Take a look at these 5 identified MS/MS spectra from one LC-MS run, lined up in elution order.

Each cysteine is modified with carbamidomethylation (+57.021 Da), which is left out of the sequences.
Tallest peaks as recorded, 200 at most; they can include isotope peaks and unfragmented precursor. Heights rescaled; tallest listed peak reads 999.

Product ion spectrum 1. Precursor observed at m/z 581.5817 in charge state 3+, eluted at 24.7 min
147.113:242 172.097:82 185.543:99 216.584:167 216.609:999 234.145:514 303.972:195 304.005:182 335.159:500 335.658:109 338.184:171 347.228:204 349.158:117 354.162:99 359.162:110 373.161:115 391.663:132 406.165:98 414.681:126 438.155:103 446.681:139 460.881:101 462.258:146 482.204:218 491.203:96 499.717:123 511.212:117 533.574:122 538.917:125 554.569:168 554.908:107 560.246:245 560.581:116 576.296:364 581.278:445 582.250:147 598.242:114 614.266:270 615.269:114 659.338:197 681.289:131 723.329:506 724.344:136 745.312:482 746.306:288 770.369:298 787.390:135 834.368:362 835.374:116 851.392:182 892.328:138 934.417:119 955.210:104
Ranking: {"FSHGQGMM(+15.99)QM(+15.99)NDLSK": "secure"}
Mass error: +0.6 ppm; Matched intensity: 49%; Taxon: Danio rerio; Precursor neutral mass: 1741.723 Da; Order taken from the database: F1-G6
Fragment ions:
- y1, 147.113
- y2, 234.145
- y3, 347.228
- b3-H2O, 354.162
- b7 2+, 373.161
- b8-NH3 2+, 438.155
- b8 2+, 446.681
- y4, 462.258
- y8-NH3 2+, 491.203
- y8 2+, 499.717
- precursor-CH4SO 3+, 560.246
- precursor-CH4SO 3+ iso1, 560.581
- y5, 576.296
- b6, 614.266
- b6 iso1, 615.269
- y6-CH4SO, 659.338
- y6, 723.329
- b7, 745.312
- b13-H2O 2+, 746.306
- y7-CH4SO, 787.390
- y7-NH3, 834.368
- y7-NH3 iso1, 835.374
- y7, 851.392
- b8, 892.328

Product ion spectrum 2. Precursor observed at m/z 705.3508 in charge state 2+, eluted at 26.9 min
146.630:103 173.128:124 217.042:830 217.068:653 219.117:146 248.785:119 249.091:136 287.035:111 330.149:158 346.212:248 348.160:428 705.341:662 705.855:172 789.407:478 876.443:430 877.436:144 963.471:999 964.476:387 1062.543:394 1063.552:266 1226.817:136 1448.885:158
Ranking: {"VTM(+15.99)VSSGGSEIGAAK": "probable"}
Mass error: +0.2 ppm; Matched intensity: 56%; Taxon: Danio rerio; Precursor neutral mass: 1408.687 Da; Order taken from the database: V1-M3, G7-I11, G12-K15
Fragment ions:
- a2, 173.128
- int(TM(+15.99)), 249.091
- b3-H2O, 330.149
- y4, 346.212
- b3, 348.160
- y9, 789.407
- y10, 876.443
- y11, 963.471
- y11 iso1, 964.476
- y12, 1062.543
- y12 iso1, 1063.552

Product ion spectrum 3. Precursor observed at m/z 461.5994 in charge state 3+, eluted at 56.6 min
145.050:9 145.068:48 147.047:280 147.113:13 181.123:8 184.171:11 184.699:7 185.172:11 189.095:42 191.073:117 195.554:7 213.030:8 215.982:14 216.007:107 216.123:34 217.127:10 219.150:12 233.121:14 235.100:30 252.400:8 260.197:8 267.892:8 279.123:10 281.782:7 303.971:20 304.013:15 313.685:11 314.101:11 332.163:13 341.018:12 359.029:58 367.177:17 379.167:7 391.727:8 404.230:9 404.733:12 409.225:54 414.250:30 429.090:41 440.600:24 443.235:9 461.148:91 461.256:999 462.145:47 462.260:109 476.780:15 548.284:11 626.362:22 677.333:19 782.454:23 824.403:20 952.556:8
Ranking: {"M(+15.99)ALVGLGVSHAALK": "probable"}
Mass error: +0.9 ppm; Matched intensity: 5%; Taxon: Danio rerio; Precursor neutral mass: 1381.776 Da; Order taken from the database: M1-L3, G5-L6, G7-V8, S9-A12
Fragment ions:
- y1, 147.113
- y2, 260.197
- y6 2+, 313.685
- b3, 332.163
- y8 2+, 391.727
- y10 2+, 476.780
- y6, 626.362
- y8, 782.454
- y10, 952.556

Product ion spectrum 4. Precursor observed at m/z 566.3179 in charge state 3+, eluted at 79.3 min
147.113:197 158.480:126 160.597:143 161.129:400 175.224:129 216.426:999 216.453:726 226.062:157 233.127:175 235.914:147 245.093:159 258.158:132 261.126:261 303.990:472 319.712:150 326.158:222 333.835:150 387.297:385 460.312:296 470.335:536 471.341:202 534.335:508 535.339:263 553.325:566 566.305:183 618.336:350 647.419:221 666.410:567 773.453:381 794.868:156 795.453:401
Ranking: {"WRPLLEENAQSILK": "probable"}
Mass error: +0.6 ppm; Matched intensity: 27%; Taxon: Danio rerio; Precursor neutral mass: 1695.932 Da; Order taken from the database: W1-L4, N8-Q10, S11-L13
Fragment ions:
- y1, 147.113
- b2-NH3, 326.158
- y4, 460.312
- b4, 553.325
- b5, 666.410
- y7, 773.453
- b6, 795.453

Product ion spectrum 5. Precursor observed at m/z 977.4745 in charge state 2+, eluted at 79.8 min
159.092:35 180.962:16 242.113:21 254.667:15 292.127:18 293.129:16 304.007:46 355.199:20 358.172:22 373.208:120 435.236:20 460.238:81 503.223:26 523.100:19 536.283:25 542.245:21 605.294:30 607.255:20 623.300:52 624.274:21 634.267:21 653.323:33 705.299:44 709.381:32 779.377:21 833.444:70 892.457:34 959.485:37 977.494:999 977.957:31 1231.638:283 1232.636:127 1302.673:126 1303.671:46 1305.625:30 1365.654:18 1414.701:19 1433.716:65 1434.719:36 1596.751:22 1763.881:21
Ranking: {"AGTGAYMAPEILNETPYR": "probable"}
Mass error: +2.2 ppm; Matched intensity: 32%; Taxon: Danio rerio; Precursor neutral mass: 1952.934 Da; Order taken from the database: A1-A5, P9-I11, N13-E14, P16-R18
Fragment ions:
- b5, 358.172
- y3, 435.236
- b6-H2O, 503.223
- y4, 536.283
- b7-H2O, 634.267
- b8-H2O, 705.299
- y6, 779.377
- y7, 892.457
- y10, 1231.638
- y10 iso1, 1232.636
- y11, 1302.673
- y11 iso1, 1303.671
- y12, 1433.716
- y12 iso1, 1434.719

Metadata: The sample was prepared from Danio rerio. Study of the role of Bbs1/BBSome in zebrafish photoreceptor outer segment protein composition. Outer segments were mechanically isolated and sucrose-gradient enriched from adult (5 month) zygotic bbs1 mutants and wild-type sibling controls (4 pooled samples each) and analysed by label-free quantitative proteomics. Experimental condition: material: photoreceptor outer segments (retina); genotype: bbs1 knockout; time: adult, 5 months; extract: sucrose gradient enriched outer segments. Proteins were subjected to digestion with trypsin. Instrument = Q Exactive HF; fragmentation = HCD.